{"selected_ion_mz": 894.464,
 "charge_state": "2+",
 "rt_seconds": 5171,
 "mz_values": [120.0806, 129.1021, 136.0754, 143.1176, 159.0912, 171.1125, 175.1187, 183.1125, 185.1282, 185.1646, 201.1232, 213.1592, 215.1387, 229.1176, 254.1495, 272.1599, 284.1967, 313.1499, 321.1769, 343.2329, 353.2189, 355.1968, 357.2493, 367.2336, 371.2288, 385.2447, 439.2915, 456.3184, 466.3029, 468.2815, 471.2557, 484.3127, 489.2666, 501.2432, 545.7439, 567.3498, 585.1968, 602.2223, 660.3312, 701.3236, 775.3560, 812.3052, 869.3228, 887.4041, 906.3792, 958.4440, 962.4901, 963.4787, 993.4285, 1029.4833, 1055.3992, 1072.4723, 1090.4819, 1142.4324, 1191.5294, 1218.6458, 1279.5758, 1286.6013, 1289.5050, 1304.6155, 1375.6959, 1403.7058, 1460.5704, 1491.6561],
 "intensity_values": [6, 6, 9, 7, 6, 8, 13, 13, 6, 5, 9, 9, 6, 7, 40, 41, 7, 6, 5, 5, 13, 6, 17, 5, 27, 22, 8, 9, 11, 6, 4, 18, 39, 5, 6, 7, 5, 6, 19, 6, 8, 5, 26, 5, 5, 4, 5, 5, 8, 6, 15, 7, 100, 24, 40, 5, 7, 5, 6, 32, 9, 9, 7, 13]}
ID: LSALVLTPSMDGNPASSK
Conf.: almost certain
Next best: none
Modified residues: none
Calculated monoisotopic mass: 1786.9135 Da
Bond coverage: 11 of 17
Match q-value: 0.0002
Source protein: Tetratricopeptide repeat protein 28 (TTC28, Q96AY4)
Taxon: Homo sapiens
Measured neutral mass: 1786.913 Da
Order not shown by the fragments: L1-S2, S9-M10, G12-N13, P14-A15, S16-K18
Peak annotations: 129.10 = y1-18; 183.11 = b2-18; 185.13 = AL internal; 185.16 = LV-28 internal; 201.12 = b2; 213.16 = LV internal; 215.14 = LT internal; 254.15 = b3-18; 272.16 = b3; 284.20 = ALV internal; 321.18 = y3; 357.25 = a4; 367.23 = b4-18; 371.23 = SALV internal; 385.24 = b4; 456.32 = a5; 466.30 = b5-18; 471.26 = y5-18; 484.31 = b5; 489.27 = y5; 545.74 = y11(2+); 602.22 = PSMDGN internal; 660.33 = y7; 775.36 = y8; 993.43 = y10; 1072.47 = y11-18; 1090.48 = y11; 1191.53 = y12; 1286.60 = y13-18; 1304.62 = y13

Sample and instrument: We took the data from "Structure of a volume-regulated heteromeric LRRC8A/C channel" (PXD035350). Species listed for the study: Homo sapiens and Mus musculus. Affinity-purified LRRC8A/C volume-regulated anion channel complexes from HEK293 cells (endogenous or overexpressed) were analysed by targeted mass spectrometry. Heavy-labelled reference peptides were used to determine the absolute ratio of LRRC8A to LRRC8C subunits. Digestion: trypsin. The instrument used was Orbitrap Exploris 480.